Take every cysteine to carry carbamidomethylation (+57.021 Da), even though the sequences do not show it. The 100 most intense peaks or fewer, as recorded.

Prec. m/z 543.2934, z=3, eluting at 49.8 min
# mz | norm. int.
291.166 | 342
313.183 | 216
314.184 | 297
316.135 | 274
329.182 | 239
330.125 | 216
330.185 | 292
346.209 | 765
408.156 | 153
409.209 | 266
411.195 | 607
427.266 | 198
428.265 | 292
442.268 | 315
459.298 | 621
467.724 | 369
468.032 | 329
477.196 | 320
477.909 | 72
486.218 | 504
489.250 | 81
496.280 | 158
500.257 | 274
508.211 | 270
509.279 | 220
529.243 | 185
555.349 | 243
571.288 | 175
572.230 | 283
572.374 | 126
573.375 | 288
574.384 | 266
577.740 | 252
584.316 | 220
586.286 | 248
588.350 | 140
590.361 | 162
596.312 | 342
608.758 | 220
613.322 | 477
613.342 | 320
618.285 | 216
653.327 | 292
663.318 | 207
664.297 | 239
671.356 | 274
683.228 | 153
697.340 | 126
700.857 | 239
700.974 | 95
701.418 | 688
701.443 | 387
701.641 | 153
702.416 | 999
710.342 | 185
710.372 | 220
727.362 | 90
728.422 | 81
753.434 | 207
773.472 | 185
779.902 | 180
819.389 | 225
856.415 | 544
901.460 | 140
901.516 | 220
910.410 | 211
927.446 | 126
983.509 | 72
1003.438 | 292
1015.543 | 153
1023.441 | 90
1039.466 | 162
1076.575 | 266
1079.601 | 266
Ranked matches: {"DANKALNEAEIIAQK": "confident"}
PTMs: none
Precursor mass error: +0.4 ppm
Matched intensity: 34%
Cleavages seen: 7 of 14
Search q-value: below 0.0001
Protein: Chaperone protein ClpB (clpB, A0A1J7CHJ3)
Position in protein: 84-98
Organism: Flavobacterium johnsoniae
Neutral mass: 1626.858 Da
Order taken from the database: D1-L6, A13-K15
Labelled peaks:
346.21,y3
459.30,y4
572.37,y5
701.42,y6
901.52,y8
1015.54,y9
613.32,b6
727.36,b7
856.42,b8
927.45,b9
329.18,y3-17
442.27,y4-17
555.35,y5-17
411.20,b4-18
596.31,b6-17
710.34,b7-17
910.41,b9-17
1039.47,b10-17
314.18,int(ANK)
427.27,int(NKAL)

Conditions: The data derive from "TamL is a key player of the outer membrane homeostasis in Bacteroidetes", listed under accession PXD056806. This sample is of Flavobacterium johnsoniae origin. Sample details: medium: CYE medium. The protease used was trypsin. Acquisition was done on timsTOF Pro.